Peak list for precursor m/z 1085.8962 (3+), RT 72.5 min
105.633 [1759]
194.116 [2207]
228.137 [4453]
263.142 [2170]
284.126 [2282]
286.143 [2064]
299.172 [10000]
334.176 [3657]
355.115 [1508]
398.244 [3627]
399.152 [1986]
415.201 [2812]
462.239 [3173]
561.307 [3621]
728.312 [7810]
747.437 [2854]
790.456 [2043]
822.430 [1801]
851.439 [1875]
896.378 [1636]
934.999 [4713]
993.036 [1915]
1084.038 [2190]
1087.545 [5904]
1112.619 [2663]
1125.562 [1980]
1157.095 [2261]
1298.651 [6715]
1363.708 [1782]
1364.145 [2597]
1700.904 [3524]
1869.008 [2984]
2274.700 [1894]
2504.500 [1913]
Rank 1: VQAVYVPADDLTDPAPATTFAHLDATTVLSR (confidence 90%)
Mods: none; Chemical formula: C145H227N37O48; Calculated monoisotopic mass: 3254.6459 Da; Precursor error: +6.4 ppm; Source protein: ATP synthase subunit beta, mitochondrial (ATP2, P00830); Precursor neutral mass: 3254.667 Da
Peak identities:
747.437  y7
1112.619  y10
1700.904  y16
1869.008  y18
934.999  y18++
1157.095  y22++
1298.651  y25++
228.137  b2
299.172  b3
398.244  b4
561.307  b5
263.142  int(VY)
284.126  int(PAD)
334.176  int(AVY)
399.152  int(PADD)
462.239  int(QAVY)

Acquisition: organism=Saccharomyces cerevisiae. Peptides were generated by digestion with trypsin. Fragmentation was carried out by HCD.